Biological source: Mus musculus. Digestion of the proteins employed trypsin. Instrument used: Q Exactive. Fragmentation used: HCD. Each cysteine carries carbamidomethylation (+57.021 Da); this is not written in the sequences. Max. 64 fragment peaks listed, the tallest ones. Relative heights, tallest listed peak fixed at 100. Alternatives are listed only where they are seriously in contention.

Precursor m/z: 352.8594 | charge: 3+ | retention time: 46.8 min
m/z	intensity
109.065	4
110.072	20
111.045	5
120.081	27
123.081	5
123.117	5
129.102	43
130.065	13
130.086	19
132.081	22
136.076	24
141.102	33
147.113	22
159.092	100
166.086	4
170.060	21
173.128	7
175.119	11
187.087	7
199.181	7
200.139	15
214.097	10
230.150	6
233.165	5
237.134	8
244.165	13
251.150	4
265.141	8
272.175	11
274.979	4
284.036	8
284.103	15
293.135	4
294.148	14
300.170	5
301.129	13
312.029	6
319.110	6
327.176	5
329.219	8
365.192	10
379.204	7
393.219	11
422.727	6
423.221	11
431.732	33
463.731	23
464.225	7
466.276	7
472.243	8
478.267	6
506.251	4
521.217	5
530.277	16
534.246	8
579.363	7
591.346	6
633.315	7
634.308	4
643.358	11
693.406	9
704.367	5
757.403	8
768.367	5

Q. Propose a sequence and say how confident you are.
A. LWNLHVM[Oxidation]K
Estimated probability: 99%

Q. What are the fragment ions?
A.
imm(H) 110.072
y1-H2O 129.102
y1-NH3 130.086
y1 147.113
imm(W) 159.092
y2-CH4SO 230.150
a2 272.175
y2 294.148
b2 300.170
y3-CH4SO 329.219
int. NLH 365.192
y6²⁺ 379.204
y3 393.219
y7-NH3²⁺ 463.731
y4-CH4SO 466.276
y7²⁺ 472.243
y4 530.277
y5-CH4SO 579.363
y5 643.358
y6-CH4SO 693.406
y6 757.403

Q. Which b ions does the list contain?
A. b2.

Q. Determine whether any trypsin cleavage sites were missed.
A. The peptide contains none.